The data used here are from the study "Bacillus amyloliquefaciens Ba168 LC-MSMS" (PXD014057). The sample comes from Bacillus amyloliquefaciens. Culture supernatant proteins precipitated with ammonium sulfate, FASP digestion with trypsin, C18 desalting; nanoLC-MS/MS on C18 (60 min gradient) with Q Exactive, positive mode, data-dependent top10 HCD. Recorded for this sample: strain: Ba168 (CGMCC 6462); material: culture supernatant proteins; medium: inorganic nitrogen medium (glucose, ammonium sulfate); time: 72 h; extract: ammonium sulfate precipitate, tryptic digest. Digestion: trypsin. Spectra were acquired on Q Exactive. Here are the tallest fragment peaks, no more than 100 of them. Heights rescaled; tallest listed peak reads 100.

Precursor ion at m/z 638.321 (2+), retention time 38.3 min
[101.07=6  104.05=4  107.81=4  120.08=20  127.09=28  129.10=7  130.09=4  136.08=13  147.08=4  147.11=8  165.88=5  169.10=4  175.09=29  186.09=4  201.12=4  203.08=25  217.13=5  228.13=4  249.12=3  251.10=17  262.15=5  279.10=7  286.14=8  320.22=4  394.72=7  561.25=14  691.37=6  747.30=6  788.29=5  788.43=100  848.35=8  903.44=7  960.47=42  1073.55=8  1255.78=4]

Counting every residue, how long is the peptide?
12 residues long.

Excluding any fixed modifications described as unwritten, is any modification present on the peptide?
Modifications to report: none.

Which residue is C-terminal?
Arginine (R)

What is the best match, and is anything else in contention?
AMIGDPSQTISR, probability 99%

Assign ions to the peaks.
- y2, 262.15
- y6, 691.37
- y7, 788.43
- y7 2+, 394.72
- y8, 903.44
- y9, 960.47
- y10, 1073.55
- b2, 203.08
- a2, 175.09
- int(IS), 201.12
- int(IGD), 286.14
- immonium Q, 101.07
- immonium M, 104.05

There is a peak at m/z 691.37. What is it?
The peak at m/z 691.37 is the ion y6, which here means the last 6 residues (SQTISR), charge 1+.

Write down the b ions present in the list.
b2.

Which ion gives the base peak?
The m/z 788.43 peak is y7, meaning the last 7 residues (PSQTISR), charge 1+.